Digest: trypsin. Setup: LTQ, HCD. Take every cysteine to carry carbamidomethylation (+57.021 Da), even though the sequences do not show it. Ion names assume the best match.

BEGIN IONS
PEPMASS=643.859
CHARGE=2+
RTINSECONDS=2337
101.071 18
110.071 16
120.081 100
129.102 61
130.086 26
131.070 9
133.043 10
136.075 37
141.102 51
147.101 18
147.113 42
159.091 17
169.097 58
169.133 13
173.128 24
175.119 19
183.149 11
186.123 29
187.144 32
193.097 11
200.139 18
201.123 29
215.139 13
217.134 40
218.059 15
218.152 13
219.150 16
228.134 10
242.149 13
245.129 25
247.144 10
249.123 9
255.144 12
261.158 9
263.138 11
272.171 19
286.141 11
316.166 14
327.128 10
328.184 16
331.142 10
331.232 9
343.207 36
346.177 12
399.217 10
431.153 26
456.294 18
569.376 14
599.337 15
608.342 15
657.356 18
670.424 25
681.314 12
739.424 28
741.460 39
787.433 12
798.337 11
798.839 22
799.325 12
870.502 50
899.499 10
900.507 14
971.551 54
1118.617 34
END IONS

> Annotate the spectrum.
175.119: y_1+ | 272.171: y_2+ | 343.207: y_3+ | 456.294: y_4+ | 569.376: y_5+ | 670.424: y_6+ | 741.460: y_7+ | 870.502: y_8+ | 971.551: y_9+ | 1118.617: y_10+ | 608.342: y_11++ | 169.097: b_2+ | 316.166: b_3+ | 255.144: y_2-NH3+ | 599.337: y_11-H2O++ | 141.102: a_2+ | 187.144: int. TL-CO | 215.139: int. TL | 217.134: int. PF-CO | 245.129: int. PF | 249.123: int. FT | 346.177: int. PFT | 120.081: Imm-F

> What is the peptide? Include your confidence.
{"APFTEATLIAPR": "near certain"}

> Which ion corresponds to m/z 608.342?
At m/z 608.342: y_11++, corresponding to the last 11 residues (PFTEATLIAPR), charge 2+.

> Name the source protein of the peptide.
DNA-directed RNA polymerase V subunit 1 (NRPE1, Q5D869), residues 1180 to 1191 (not unique: other genes encoding it, 5).